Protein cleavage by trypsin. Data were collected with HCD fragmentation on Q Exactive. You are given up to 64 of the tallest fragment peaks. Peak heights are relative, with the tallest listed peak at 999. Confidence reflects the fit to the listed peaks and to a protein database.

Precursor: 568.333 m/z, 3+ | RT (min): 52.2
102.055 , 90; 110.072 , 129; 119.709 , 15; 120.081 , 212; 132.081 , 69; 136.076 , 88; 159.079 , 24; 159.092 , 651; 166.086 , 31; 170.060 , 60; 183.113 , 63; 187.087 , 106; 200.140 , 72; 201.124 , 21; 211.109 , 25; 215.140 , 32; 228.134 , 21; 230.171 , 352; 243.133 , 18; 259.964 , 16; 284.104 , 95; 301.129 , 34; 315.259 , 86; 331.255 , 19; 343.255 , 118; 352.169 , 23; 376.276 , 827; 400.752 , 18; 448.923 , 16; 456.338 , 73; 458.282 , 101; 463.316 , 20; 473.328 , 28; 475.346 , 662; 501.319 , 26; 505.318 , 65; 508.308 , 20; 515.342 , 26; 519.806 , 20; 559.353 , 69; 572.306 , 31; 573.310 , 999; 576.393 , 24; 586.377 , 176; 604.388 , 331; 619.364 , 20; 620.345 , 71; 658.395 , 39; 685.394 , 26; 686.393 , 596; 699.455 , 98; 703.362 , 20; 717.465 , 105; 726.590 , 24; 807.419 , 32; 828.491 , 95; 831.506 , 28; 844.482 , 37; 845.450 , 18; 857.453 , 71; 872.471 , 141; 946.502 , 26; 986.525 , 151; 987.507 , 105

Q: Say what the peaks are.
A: 376.276 y1 +K[+229.1629], 475.346 y2 +V, 604.388 y3 +E, 717.465 y4 +L, 343.255 b1 +[+229.1629]-I, 458.282 b2 +D, 573.310 b3 +D, 686.393 b4 +I, 872.471 b5 +W, 986.525 b6 +N, 586.377 y3-H2O, 699.455 y4-H2O, 315.259 a1, 658.395 a4, 844.482 a5, 200.140 int(NL-CO), 215.140 int(LE-CO), 228.134 int(NL), 243.133 int(LE), 301.129 int(WN), 102.055 E immonium, 159.092 W immonium, 230.171 tag ion

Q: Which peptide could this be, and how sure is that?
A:
* [+229.1629]-IDDIWNLEVK[+229.1629] - high

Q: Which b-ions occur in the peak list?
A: b1, b2, b3, b4, b5 and b6.

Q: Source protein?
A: Apolipoprotein B-100 (APOB, P04114), residues 3538 to 3547.